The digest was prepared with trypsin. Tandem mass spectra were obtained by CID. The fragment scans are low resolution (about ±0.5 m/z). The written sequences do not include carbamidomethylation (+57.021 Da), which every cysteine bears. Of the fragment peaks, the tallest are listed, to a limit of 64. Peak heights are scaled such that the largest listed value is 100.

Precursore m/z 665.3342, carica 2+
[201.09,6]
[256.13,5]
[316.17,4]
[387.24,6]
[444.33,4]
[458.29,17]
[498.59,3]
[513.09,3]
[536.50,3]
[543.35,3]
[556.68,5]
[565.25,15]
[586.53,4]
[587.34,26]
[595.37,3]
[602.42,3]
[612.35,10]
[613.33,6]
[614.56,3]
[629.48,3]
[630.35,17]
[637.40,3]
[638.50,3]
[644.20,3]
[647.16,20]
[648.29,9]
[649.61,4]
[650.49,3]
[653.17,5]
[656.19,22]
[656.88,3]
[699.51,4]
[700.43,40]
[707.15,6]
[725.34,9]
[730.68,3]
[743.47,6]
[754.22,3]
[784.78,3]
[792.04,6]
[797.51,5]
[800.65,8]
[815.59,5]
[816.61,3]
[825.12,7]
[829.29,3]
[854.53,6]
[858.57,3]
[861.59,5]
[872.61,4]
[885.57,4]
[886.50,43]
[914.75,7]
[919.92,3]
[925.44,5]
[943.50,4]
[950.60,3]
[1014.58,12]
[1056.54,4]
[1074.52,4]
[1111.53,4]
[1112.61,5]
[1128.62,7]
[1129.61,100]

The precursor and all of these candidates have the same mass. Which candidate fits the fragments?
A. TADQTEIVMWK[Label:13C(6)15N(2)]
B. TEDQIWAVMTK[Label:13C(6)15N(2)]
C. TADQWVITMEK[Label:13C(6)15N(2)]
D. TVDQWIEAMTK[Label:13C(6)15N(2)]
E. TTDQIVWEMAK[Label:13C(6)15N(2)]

Which one? D, TVDQWIEAMTK[Label:13C(6)15N(2)]. Matched fragment ions of the b and y series: 3 for A, 7 for B, 4 for C, 18 for D and 1 for E.

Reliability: 99%
Labelled peaks: 201.09 b2; 256.13 y2; 316.17 b3; 387.24 y3; 444.33 b4; 458.29 y4; 565.25 y9^2+; 587.34 y5; 612.35 b5-H2O; 630.35 b5; 656.19 precursor-H2O^2+; 700.43 y6; 725.34 b6-H2O; 743.47 b6; 854.53 b7-H2O; 872.61 b7; 886.50 y7; 925.44 b8-H2O; 943.50 b8; 1014.58 y8; 1056.54 b9-H2O; 1074.52 b9; 1111.53 y9-H2O; 1112.61 y9-NH3; 1129.61 y9